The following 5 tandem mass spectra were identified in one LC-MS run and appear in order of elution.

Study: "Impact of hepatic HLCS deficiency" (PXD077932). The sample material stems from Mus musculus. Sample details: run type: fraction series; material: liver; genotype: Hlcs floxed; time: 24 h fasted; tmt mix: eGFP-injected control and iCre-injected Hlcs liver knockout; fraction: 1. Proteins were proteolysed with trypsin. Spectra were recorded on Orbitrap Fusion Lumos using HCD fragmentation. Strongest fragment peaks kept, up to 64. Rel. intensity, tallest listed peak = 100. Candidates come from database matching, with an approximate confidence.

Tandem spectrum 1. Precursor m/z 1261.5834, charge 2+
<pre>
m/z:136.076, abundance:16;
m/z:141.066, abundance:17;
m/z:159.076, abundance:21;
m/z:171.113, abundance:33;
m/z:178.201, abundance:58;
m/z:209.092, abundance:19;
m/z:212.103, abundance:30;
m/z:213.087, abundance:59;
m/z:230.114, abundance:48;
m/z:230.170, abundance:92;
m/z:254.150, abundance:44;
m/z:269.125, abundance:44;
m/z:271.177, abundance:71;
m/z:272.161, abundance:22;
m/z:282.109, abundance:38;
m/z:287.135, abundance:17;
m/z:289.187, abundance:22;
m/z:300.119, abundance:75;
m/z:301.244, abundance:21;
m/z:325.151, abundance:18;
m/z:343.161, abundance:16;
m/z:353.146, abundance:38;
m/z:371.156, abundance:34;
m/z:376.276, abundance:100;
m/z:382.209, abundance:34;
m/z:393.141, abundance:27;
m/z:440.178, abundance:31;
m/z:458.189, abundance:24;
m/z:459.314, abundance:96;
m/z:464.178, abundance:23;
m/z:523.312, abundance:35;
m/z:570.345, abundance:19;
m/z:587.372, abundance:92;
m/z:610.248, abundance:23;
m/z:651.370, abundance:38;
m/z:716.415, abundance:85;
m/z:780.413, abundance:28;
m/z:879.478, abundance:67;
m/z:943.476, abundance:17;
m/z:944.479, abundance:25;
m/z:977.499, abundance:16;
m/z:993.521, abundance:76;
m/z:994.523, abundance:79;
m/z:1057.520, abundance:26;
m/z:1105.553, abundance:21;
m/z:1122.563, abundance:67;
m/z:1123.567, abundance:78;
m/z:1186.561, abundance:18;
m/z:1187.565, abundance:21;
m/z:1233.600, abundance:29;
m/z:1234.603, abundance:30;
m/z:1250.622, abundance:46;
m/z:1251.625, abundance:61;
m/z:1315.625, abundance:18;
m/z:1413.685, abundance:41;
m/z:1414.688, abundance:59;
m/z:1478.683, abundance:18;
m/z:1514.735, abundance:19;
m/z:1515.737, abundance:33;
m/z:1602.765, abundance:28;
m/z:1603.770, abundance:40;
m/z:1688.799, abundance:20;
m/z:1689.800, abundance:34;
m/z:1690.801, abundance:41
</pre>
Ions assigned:
| m/z | ion |
|---|---|
| 376.276 | y1 |
| 523.312 | y2 |
| 651.370 | y3 |
| 780.413 | y4 |
| 943.476 | y5 |
| 1057.520 | y6 |
| 1186.561 | y7 |
| 171.113 | b2 |
| 272.161 | b3 |
| 459.314 | y2-CH4SO |
| 587.372 | y3-CH4SO |
| 716.415 | y4-CH4SO |
| 879.478 | y5-CH4SO |
| 993.521 | y6-CH4SO |
| 1122.563 | y7-CH4SO |
| 1250.622 | y8-CH4SO |
| 1413.685 | y9-CH4SO |
| 1514.735 | y10-CH4SO |
| 1688.799 | y12-CH4SO |
| 254.150 | b3-H2O |
| 382.209 | b4-H2O |
| 136.076 | imm Y |
| 230.170 | cleaved tag |
| 994.523 | y6-CH4SO isotope |
| 1123.567 | y7-CH4SO isotope |
| 1187.565 | y7 isotope |
| 1251.625 | y8-CH4SO isotope |
| 1414.688 | y9-CH4SO isotope |
| 1515.737 | y10-CH4SO isotope |
| 1689.800 | y12-CH4SO isotope |
| 1690.801 | y12-CH4SO 2nd isotope |
Sequence: LGTQPDSASSTYQENYEQM(ox)K(tmt)
Conf.: 90%
Elemental formula: C103[13C]4H165N26[15N]O41S | Calculated monoisotopic mass: 2521.1482 Da | Precursor error: +1.6 ppm | Intensity explained: 60%

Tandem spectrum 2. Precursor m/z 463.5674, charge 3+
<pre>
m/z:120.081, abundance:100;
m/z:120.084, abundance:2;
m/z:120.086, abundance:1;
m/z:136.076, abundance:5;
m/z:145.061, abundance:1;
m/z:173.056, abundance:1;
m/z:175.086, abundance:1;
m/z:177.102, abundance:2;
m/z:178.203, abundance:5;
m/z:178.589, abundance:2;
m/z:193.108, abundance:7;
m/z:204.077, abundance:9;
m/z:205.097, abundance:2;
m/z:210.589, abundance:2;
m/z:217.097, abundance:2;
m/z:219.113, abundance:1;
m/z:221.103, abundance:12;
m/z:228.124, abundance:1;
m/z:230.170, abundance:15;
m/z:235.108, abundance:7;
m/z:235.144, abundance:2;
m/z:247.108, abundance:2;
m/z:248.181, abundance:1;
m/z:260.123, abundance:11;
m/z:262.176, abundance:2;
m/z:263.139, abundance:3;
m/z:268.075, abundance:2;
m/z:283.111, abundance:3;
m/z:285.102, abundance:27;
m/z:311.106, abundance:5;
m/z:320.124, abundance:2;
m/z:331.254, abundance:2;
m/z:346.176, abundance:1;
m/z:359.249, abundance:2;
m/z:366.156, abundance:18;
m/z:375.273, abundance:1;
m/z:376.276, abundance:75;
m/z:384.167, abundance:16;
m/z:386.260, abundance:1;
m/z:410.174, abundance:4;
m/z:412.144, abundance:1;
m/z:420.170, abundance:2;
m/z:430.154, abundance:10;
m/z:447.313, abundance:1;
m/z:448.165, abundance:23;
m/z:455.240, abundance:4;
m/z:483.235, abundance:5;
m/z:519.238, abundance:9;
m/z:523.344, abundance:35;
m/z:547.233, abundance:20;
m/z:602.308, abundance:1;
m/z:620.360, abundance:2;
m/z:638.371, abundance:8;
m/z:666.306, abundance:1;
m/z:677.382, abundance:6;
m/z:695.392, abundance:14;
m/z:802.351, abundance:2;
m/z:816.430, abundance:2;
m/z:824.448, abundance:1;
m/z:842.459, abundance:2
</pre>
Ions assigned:
| m/z | ion |
|---|---|
| 376.276 | y1 |
| 523.344 | y2 |
| 262.176 | y2++ |
| 638.371 | y3 |
| 695.392 | y4 |
| 842.459 | y5 |
| 285.102 | b2 |
| 448.165 | b3 |
| 547.233 | b4 |
| 359.249 | y1-NH3 |
| 620.360 | y3-H2O |
| 677.382 | y4-H2O |
| 824.448 | y5-H2O |
| 221.103 | b2-CH4SO |
| 384.167 | b3-CH4SO |
| 430.154 | b3-H2O |
| 483.235 | b4-CH4SO |
| 802.351 | b7-CH4SO |
| 420.170 | a3 |
| 519.238 | a4 |
| 145.061 | internal GD-CO |
| 173.056 | internal GD |
| 177.102 | internal FG-CO |
| 205.097 | internal FG |
| 235.144 | internal YV-CO |
| 263.139 | internal YV |
| 283.111 | internal M(ox)Y-CO |
| 311.106 | internal M(ox)Y |
| 320.124 | internal FGD |
| 410.174 | internal M(ox)YV |
| 120.081 | imm F |
| 136.076 | imm Y |
| 230.170 | cleaved tag |
Sequence: HM(ox)YVFGDFK(tmt)
Conf.: 98%
Elemental formula: C63[13C]4H94N13[15N]O16S | Calculated monoisotopic mass: 1387.6797 Da | Precursor error: +0.4 ppm | Intensity explained: 82%

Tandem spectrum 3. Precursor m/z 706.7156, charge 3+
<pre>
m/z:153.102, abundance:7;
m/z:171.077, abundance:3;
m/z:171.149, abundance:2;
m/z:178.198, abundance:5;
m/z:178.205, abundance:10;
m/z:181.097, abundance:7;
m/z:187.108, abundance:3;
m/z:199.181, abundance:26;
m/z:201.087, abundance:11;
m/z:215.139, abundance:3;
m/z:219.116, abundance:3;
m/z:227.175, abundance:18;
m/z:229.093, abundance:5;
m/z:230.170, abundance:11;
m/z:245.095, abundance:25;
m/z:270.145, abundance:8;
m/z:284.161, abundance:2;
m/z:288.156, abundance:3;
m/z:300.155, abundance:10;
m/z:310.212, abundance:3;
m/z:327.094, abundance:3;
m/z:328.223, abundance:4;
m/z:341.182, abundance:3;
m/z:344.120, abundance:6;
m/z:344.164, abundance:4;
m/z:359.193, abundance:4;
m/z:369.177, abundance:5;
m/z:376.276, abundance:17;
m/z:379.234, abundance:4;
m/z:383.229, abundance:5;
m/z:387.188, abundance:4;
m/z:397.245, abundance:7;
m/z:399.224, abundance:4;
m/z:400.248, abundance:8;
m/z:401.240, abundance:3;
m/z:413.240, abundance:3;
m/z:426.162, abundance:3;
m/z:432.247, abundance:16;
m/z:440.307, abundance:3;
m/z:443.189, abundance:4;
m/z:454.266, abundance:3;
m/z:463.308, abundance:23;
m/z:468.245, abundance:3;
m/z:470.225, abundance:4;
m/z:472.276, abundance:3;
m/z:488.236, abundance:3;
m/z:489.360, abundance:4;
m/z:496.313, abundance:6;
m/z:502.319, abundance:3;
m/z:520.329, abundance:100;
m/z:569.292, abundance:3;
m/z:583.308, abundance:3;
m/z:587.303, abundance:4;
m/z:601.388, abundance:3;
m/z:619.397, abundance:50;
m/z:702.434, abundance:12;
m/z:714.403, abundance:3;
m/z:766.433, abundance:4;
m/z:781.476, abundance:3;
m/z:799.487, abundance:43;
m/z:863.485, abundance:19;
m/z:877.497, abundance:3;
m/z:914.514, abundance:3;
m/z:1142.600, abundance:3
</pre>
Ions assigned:
| m/z | ion |
|---|---|
| 376.276 | y1 |
| 463.308 | y2 |
| 520.329 | y3 |
| 619.397 | y4 |
| 766.433 | y5 |
| 863.485 | y6 |
| 432.247 | y6++ |
| 227.175 | b2 |
| 328.223 | b3 |
| 714.403 | b7 |
| 502.319 | y3-H2O |
| 601.388 | y4-H2O |
| 702.434 | y5-CH4SO |
| 799.487 | y6-CH4SO |
| 400.248 | y6-CH4SO++ |
| 914.514 | y7-CH4SO |
| 1142.600 | y9-CH4SO |
| 310.212 | b3-H2O |
| 397.245 | b4-H2O |
| 496.313 | b5-H2O |
| 199.181 | a2 |
| 187.108 | internal SV |
| 201.087 | internal AE |
| 215.139 | internal IT |
| 229.093 | internal NN |
| 245.095 | internal PM(ox) |
| 270.145 | internal TSV-H2O |
| 288.156 | internal TSV |
| 300.155 | internal VAE |
| 344.120 | internal NND |
| 344.164 | internal PM(ox)V |
| 359.193 | internal TSVA |
| 387.188 | internal SVAE |
| 399.224 | internal VAEV |
| 401.240 | internal ITSV |
| 443.189 | internal VNND |
| 230.170 | cleaved tag |
Sequence: LITSVAEVVNNDPM(ox)VGSK(tmt)
Conf.: 99%
Elemental formula: C88[13C]4H157N22[15N]O31S | Calculated monoisotopic mass: 2117.1241 Da | Precursor error: +0.4 ppm | Intensity explained: 82%

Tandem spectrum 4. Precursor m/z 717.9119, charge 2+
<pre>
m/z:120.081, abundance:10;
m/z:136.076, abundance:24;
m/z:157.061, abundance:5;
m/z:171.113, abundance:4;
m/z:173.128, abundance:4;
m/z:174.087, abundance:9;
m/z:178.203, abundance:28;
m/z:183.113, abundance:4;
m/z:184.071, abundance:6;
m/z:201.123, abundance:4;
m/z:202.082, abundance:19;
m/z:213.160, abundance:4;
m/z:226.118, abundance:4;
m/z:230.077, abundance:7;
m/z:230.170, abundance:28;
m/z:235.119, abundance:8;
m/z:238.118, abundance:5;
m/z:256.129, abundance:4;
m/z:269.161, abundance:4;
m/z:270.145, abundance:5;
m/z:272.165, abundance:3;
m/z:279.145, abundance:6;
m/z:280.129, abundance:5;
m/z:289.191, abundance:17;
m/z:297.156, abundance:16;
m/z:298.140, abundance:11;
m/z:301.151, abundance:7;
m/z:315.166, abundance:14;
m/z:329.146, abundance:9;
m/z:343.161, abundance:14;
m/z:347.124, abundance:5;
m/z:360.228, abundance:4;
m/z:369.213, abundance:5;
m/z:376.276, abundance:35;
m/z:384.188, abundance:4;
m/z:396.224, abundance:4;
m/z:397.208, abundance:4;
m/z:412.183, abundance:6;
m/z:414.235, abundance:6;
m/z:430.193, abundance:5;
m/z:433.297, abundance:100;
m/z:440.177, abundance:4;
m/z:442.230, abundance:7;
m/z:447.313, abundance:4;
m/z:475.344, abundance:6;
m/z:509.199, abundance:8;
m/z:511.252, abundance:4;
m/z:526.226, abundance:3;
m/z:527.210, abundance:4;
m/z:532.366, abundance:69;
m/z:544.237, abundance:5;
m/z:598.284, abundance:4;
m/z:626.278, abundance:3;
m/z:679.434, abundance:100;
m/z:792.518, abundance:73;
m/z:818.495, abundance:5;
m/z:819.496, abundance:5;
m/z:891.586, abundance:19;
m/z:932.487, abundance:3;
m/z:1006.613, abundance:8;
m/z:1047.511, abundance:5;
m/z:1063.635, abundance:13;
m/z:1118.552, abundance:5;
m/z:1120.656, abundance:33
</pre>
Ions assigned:
| m/z | ion |
|---|---|
| 376.276 | y1 |
| 433.297 | y2 |
| 532.366 | y3 |
| 679.434 | y4 |
| 792.518 | y5 |
| 891.586 | y6 |
| 1006.613 | y7 |
| 1063.635 | y8 |
| 1120.656 | y9 |
| 202.082 | b2 |
| 315.166 | b3 |
| 544.237 | b6 |
| 184.071 | b2-H2O |
| 297.156 | b3-H2O |
| 298.140 | b3-NH3 |
| 412.183 | b5-NH3 |
| 526.226 | b6-H2O |
| 527.210 | b6-NH3 |
| 626.278 | b7-NH3 |
| 174.087 | a2 |
| 171.113 | internal LG |
| 173.128 | internal SL-CO |
| 183.113 | internal SL-H2O |
| 201.123 | internal SL |
| 213.160 | internal VL |
| 230.077 | internal GGD |
| 329.146 | internal GGDV |
| 343.161 | internal LGGD |
| 360.228 | internal VLF |
| 120.081 | imm F |
| 230.170 | cleaved tag |
Sequence: NSLGGDVLFVGK(tmt)
Conf.: 99%
Elemental formula: C62[13C]4H108N15[15N]O19 | Calculated monoisotopic mass: 1433.8081 Da | Precursor error: +0.8 ppm | Intensity explained: 74%

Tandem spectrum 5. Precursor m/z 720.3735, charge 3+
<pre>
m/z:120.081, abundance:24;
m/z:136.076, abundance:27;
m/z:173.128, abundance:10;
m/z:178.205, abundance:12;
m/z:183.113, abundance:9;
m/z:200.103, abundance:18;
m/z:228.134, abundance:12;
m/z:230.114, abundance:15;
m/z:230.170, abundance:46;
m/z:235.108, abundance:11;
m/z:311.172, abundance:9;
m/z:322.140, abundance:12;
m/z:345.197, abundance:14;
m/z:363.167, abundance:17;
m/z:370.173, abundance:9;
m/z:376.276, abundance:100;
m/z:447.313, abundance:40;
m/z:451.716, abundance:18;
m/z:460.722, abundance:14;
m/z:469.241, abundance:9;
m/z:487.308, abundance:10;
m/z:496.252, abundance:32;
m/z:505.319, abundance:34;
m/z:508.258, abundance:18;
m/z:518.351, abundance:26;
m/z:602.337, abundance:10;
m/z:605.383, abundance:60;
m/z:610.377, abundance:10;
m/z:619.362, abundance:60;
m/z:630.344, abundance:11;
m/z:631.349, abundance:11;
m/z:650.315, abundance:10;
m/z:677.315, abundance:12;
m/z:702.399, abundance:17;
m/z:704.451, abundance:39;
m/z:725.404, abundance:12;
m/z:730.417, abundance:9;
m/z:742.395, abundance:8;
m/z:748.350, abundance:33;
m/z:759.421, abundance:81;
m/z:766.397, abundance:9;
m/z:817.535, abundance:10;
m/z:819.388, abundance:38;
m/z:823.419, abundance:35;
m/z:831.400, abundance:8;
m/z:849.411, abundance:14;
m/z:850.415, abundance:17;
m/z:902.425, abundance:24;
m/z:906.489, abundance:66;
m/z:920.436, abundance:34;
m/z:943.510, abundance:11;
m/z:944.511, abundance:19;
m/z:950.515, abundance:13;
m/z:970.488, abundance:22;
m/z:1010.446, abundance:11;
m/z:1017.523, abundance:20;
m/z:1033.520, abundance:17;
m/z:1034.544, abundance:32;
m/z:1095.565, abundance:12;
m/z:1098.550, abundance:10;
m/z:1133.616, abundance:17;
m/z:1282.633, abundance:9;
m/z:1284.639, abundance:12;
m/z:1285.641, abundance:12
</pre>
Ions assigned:
| m/z | ion |
|---|---|
| 376.276 | y1 |
| 505.319 | y2 |
| 619.362 | y3 |
| 766.397 | y4 |
| 823.419 | y5 |
| 970.488 | y6 |
| 1098.550 | y7 |
| 650.315 | b6 |
| 849.411 | b8 |
| 487.308 | y2-H2O |
| 602.337 | y3-NH3 |
| 702.399 | y4-CH4SO |
| 759.421 | y5-CH4SO |
| 906.489 | y6-CH4SO |
| 1034.544 | y7-CH4SO |
| 1133.616 | y8-CH4SO |
| 183.113 | b2-H2O |
| 311.172 | b3-H2O |
| 469.241 | b5-H2O |
| 831.400 | b8-H2O |
| 173.128 | a2 |
| 322.140 | internal SAY |
| 363.167 | internal YAQ |
| 120.081 | imm F |
| 136.076 | imm Y |
| 230.170 | cleaved tag |
Sequence: VTQSAYAQIVQFGM(ox)NEK(tmt)
Conf.: 99%
Elemental formula: C92[13C]4H152N23[15N]O30S | Calculated monoisotopic mass: 2158.0931 Da | Precursor error: +2.6 ppm | Intensity explained: 50%